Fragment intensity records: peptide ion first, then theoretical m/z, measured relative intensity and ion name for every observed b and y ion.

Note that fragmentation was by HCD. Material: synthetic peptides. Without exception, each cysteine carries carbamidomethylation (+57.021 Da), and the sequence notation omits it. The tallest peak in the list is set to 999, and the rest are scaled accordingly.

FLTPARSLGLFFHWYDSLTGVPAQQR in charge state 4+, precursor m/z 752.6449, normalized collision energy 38
175.1190 219 y1
261.1598 137 b2
300.1666 262 y5 2+
303.1775 28 y2
431.2361 106 y3
502.2732 168 y4
599.3260 999 y5
698.3944 19 y6
744.4115 115 b13 2+
755.4158 106 y7
773.4304 39 b7
837.4512 51 b14 2+
856.4636 65 y8
918.9828 30 b15 2+
943.5359 45 b9
976.4963 85 b16 2+
1020.0123 64 b17 2+
1056.6200 37 b10
1076.5543 21 b18 2+
1118.0709 24 y19 2+
1155.5890 21 b20 2+
1203.6885 73 b11
1350.7568 121 b12
1487.8158 49 b13

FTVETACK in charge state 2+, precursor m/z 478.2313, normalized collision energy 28
147.1128 33 y1
249.1234 325 b2
307.1435 152 y2
348.1918 7 b3
354.1733 44 y6 2+
378.1806 90 y3
404.6971 19 y7 2+
477.2344 10 b4
479.2282 272 y4
608.2708 489 y5
707.3392 999 y6
808.3869 345 y7

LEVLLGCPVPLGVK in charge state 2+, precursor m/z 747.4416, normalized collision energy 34
147.1128 208 y1
243.1339 999 b2
303.2027 96 y3
342.2024 692 b3
416.2867 21 y4
435.2493 22 y8 2+
455.2864 183 b4
513.3395 893 y5
568.3705 31 b5
709.4607 267 y7
869.4913 103 y8
926.5128 511 y9
1039.5969 256 y10
1152.6809 111 y11
1251.7494 45 y12

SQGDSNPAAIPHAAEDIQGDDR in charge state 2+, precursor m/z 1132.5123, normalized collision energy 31
175.1190 60 y1
216.0979 37 b2
290.1459 104 y2
388.1463 19 b4
462.1943 22 y4
589.2213 62 b6
590.2529 47 y5
662.2998 54 y12 2+
686.2740 24 b7
703.3369 124 y6
757.3111 34 b8
818.3639 54 y7
828.3483 110 b9
838.4053 70 y16 2+
938.9428 34 y18 2+
941.4323 71 b10
947.4065 31 y8
1018.4436 71 y9
1038.4851 18 b11
1089.4807 75 y10
1175.5439 30 b12
1226.5397 43 y11
1317.6182 17 b14
1323.5924 999 y12
1436.6764 114 y13
1507.7135 61 y14
1561.6877 25 b16
1578.7507 39 y15
1675.8035 81 y16